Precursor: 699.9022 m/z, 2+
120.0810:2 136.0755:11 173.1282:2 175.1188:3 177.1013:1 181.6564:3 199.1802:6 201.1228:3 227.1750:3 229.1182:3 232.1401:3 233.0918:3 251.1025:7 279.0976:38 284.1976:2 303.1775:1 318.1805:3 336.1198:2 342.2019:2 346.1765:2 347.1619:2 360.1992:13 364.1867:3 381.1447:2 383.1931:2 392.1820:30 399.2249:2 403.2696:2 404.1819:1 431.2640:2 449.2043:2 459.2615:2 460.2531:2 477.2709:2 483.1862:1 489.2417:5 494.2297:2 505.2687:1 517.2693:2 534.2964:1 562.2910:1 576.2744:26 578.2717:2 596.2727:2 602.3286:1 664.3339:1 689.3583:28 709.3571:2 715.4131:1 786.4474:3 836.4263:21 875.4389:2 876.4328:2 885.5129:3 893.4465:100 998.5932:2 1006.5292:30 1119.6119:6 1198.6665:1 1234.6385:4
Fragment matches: {"786.4474": "y8", "201.1228": "b2", "175.1188": "y1", "232.1401": "y2", "885.5129": "y9", "173.1282": "a2", "383.1931": "b4-H2O", "998.5932": "y10", "715.4131": "y7", "1198.6665": "y12", "602.3286": "y6"}
Suggested sequence: TVAELVAIAEGIGR 90%
Mods: none | Matched intensity: 6% | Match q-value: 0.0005 | Protein match: FO synthase (fbiC, P9WP77) | Taxon: Mycobacterium tuberculosis | Measured neutral mass: 1397.790 Da

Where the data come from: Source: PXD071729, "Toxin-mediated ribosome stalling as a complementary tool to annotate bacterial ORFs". Sample from Mycobacterium tuberculosis H37Rv. The proteins underwent trypsin digestion. Tandem mass spectra were obtained on Orbitrap Eclipse.